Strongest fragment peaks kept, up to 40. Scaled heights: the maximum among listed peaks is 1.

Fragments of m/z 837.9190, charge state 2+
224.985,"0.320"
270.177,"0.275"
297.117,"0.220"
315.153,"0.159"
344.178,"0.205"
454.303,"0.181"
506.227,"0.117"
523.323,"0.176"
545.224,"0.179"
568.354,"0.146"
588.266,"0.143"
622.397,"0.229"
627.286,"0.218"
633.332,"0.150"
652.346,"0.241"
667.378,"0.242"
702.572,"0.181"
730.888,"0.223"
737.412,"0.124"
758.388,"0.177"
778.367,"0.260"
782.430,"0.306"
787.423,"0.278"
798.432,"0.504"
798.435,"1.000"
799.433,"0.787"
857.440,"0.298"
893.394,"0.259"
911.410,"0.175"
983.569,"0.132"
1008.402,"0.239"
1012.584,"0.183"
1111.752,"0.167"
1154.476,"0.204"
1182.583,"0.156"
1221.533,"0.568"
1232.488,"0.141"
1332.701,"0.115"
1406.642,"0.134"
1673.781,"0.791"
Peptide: (cam)-VIAINVDDPDAANYK (prob. 0.40)
Marked peaks: y7 at 778.367, y8 at 893.394, y9 at 1008.402, y11 at 1221.533, b2 at 270.177, b4 at 454.303, b5 at 568.354, b7 at 782.430

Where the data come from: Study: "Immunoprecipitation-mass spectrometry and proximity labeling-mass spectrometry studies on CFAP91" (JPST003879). Material from Mus musculus was analysed. Experimental condition: method: nanoLC-MS/MS, timsTOF Pro. Protease: trypsin.